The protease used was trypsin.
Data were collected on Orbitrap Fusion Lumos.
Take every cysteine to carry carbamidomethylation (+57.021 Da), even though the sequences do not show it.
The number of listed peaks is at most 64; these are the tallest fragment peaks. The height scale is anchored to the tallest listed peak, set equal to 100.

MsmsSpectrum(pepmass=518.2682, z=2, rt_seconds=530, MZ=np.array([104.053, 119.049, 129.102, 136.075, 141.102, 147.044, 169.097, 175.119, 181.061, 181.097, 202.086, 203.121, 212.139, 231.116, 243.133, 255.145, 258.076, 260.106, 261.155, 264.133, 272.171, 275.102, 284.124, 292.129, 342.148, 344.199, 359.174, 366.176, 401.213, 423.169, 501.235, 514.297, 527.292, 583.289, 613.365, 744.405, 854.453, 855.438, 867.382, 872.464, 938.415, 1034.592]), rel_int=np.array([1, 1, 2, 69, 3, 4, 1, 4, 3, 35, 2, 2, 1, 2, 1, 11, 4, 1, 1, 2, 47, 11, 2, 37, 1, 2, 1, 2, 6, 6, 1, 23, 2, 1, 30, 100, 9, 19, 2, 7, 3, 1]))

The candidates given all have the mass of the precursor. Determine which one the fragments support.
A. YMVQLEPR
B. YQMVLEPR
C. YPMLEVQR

YQMVLEPR, option B.

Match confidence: near certain
Annotation:
  104.053 immonium M
  136.075 immonium Y
  175.119 y1
  203.121 int(MV-CO)
  231.116 int(MV)
  243.133 int(LE)
  255.145 y2-NH3
  260.106 int(QM)
  264.133 a2
  272.171 y2
  275.102 b2-NH3
  292.129 b2
  344.199 int(MVL)
  359.174 int(QMV)
  401.213 y3
  423.169 b3
  514.297 y4
  613.365 y5
  744.405 y6
  854.453 y7-H2O
  855.438 y7-NH3
  872.464 y7